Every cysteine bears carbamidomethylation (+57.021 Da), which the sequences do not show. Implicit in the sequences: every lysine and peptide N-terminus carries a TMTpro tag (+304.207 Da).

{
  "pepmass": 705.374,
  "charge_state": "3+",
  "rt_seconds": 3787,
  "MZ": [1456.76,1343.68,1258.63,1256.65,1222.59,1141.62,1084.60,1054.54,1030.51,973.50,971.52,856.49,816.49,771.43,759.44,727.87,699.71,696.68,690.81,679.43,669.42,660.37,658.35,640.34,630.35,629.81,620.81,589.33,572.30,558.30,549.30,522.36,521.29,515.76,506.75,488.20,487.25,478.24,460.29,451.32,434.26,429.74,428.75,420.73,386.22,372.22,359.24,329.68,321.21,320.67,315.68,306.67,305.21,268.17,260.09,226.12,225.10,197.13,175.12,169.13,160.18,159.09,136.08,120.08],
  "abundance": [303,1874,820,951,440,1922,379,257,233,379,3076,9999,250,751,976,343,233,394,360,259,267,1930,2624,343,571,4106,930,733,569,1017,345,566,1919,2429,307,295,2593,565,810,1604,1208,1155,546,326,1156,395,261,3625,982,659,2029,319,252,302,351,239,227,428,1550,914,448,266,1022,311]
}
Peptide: ESHLSN[Deamidated]GLDPVAETAIR
Match confidence: 99%
Other contenders: none in contention
Chemical formula: C84[13C]7H149N23[15N]2O32; Neutral mass: 2113.100 Da
Marked peaks: 169.13: internal-PV-CO, 175.12: y1+, 197.13: internal-PV, 225.10: internal-SH, 260.09: internal-SN[Deamidated]G, 268.17: internal-PVA, 305.21: cleaved tag, 320.67: b3-H2O++, 329.68: b3++, 359.24: y3+, 386.22: b4++, 420.73: b5-H2O++, 428.75: y8++, 429.74: b5++, 434.26: b1+, 460.29: y4+, 478.24: b6-H2O++, 487.25: b6++, 506.75: b7-H2O++, 515.76: b7++, 521.29: b2+, 572.30: b8++, 589.33: y5+, 620.81: b9-H2O++, 629.81: b9++, 630.35: a3+, 640.34: b3-H2O+, 658.35: b3+, 660.37: y6+, 727.87: b11++, 759.44: y7+, 771.43: b4+, 856.49: y8+, 971.52: y9+, 1030.51: b7+, 1084.60: y10+, 1141.62: y11+, 1256.65: y12+, 1258.63: b9+, 1343.68: y13+, 1456.76: y14+

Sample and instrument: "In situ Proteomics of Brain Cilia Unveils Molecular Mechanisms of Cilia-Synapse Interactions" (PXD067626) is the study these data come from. The sample comes from Mus musculus. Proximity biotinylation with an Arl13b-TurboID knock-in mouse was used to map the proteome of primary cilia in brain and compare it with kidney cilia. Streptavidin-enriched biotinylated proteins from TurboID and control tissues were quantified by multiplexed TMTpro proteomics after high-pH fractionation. Conditions of this sample: extract: streptavidin-enriched biotinylated proteins; fraction: fraction 2. Protein cleavage by trypsin. Fragment ions were generated by HCD.